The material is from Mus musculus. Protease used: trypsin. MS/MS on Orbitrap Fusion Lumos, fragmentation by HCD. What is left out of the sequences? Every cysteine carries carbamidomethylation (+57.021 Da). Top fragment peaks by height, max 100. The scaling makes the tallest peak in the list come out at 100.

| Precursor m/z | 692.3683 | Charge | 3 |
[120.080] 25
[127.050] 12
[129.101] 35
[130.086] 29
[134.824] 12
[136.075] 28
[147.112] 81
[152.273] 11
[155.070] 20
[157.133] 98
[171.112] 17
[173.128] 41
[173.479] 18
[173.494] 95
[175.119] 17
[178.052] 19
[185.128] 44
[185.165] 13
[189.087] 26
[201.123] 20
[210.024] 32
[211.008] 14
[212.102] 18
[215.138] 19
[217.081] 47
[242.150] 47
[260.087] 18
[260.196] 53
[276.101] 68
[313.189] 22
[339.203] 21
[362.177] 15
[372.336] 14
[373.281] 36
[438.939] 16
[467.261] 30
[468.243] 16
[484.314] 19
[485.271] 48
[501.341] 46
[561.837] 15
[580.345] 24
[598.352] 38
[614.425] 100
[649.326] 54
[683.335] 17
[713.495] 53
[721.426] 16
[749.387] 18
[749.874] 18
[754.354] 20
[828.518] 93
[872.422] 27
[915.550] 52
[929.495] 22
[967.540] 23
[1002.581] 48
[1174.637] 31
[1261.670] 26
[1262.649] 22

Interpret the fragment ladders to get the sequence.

For precursor m/z 692.3683 and charge 3+: neutral mass 2074.083 Da.

y fragments, read from the C-terminus, starting with one water and one proton (19.018):
y1 147.112: +128.094 = K
y2 260.196: +113.084 = L/I
y3 373.281: +113.085 = L/I
y4 501.341: +128.060 = Q
y5 614.425: +113.084 = L/I
y6 713.495: +99.070 = V
y7 828.518: +115.023 = D
y8 915.550: +87.032 = S
y9 1002.581: +87.031 = S
y11 1174.637: +172.056 = a mass that would fit D + G
y12 1261.670: +87.033 = S
From the last y ion to the intact peptide (MH+): 813.42 = an open gap

The b ladder begins at 1.007 (a proton) and is read from the N-terminus:
b2 185.128: +184.121 = a mass that would fit A + L/I
b3 313.189: +128.061 = Q
b5 485.271: +172.082 = a mass that would fit A + T
b6 598.352: +113.081 = L/I

The complement of y 1261.670 lies 216.08 from b 598.352: a mass that would fit D + T, or E + S

The steps fix <184.121>Q<172.082>L<216.08>S<172.056>SSDVLQLLK, where a mass stands for residues that they leave open. Leu and Ile weigh the same, so both are written L.

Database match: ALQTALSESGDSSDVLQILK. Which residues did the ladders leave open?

Gap 184.121 -> AL (184.121)
Gap 172.082 -> TA (172.085)
Gap 216.08 -> SE (216.075)
Gap 172.056 -> GD (172.048)
Peptide mass: 2074.079 Da (calculated).

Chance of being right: 0.99
Peak assignments: 129.101 is y1-H2O | 130.086 is y1-NH3 | 147.112 is y1 | 157.133 is a2 | 173.128 is int(LS-CO) | 185.128 is b2 | 189.087 is int(SE-CO) | 201.123 is int(LS) | 217.081 is int(SE) | 242.150 is int(LQ) | 260.087 is int(SGD) | 260.196 is y2 | 313.189 is b3 | 373.281 is y3 | 467.261 is b5-H2O | 468.243 is b5-NH3 | 484.314 is y4-NH3 | 485.271 is b5 | 501.341 is y4 | 580.345 is b6-H2O | 598.352 is b6 | 614.425 is y5 | 713.495 is y6 | 828.518 is y7 | 915.550 is y8 | 1002.581 is y9 | 1174.637 is y11 | 1261.670 is y12